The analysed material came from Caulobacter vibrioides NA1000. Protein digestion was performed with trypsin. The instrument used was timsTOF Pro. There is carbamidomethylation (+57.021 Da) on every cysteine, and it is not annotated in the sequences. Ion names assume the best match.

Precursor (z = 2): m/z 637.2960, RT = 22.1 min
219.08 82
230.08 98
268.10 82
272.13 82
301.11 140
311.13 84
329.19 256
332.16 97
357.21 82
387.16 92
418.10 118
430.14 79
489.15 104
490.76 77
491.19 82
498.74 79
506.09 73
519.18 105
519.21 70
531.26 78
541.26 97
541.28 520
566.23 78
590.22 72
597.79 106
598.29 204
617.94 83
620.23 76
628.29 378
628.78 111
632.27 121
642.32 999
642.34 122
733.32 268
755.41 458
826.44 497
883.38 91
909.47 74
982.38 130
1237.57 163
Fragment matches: 329.19 y(3)+ +GPR | 541.28 y(5)+ +PD | 642.32 y(6)+ +T | 755.41 y(7)+ +I | 826.44 y(8)+ +A | 230.08 b(3)+ +DGG | 301.11 b(4)+ +A | 519.18 b(6)+ +M(ox)A | 632.27 b(7)+ +I | 733.32 b(8)+ +T | 430.14 b(5)-H2O+ | 491.19 a(6)+ | 628.29 parent-H2O++ | 628.78 parent-NH3++
Rank 1: DGGAM(ox)AITPDGPR 99%
Monoisotopic mass: 1272.5769 Da
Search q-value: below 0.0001
Organism: Caulobacter vibrioides
Observed mass: 1272.577 Da
Residues the ladder does not order: D1-G3, P9-D10, G11-R13